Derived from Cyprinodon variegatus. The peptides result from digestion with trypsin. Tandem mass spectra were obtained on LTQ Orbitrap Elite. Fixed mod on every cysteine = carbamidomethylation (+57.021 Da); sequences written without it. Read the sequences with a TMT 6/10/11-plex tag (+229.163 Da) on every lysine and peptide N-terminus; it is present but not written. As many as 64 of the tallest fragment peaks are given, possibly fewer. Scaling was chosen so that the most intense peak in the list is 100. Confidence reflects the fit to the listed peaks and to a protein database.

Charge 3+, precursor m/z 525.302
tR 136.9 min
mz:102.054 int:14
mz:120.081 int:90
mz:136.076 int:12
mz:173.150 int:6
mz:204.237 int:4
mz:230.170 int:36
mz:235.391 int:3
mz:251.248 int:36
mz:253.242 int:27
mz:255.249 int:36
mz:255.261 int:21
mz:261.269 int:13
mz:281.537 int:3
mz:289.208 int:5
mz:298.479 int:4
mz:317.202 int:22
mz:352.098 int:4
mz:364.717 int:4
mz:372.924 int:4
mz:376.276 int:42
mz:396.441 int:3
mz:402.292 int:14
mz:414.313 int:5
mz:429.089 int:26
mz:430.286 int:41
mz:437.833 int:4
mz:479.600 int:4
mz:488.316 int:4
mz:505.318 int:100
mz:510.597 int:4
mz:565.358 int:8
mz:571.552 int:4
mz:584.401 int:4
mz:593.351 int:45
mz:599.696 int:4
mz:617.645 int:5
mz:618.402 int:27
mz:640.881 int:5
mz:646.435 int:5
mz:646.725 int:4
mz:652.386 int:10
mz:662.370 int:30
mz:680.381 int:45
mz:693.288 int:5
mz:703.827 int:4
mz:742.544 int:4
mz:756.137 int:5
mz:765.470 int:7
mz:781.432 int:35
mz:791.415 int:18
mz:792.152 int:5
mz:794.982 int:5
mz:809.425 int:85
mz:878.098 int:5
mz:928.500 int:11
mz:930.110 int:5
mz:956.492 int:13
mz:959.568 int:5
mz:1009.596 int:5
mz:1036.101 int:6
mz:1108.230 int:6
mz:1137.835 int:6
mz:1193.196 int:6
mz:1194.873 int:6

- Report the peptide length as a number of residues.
  Peptide length = 9 residues.

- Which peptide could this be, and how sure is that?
  SIYSEFLEK - secure, 99%

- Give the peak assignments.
  y1: 376.276
y2: 505.318
y3: 618.402
y4: 765.470
b1: 317.202
b2: 430.286
b3: 593.351
b4: 680.381
b5: 809.425
b6: 956.492
b4-H2O: 662.370
b5-H2O: 791.415
a1: 289.208
a2: 402.292
a3: 565.358
a4: 652.386
a5: 781.432
a6: 928.500
imm. E: 102.054
imm. F: 120.081
imm. Y: 136.076
intact tag: 230.170

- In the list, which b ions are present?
  b1, b2, b3, b4, b5 and b6.

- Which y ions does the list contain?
  y1, y2, y3 and y4.

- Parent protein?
  Aldehyde dehydrogenase 8 family, member A1 (A0A3Q2C7C0), residues 277 to 285.

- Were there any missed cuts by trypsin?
  Count: 0.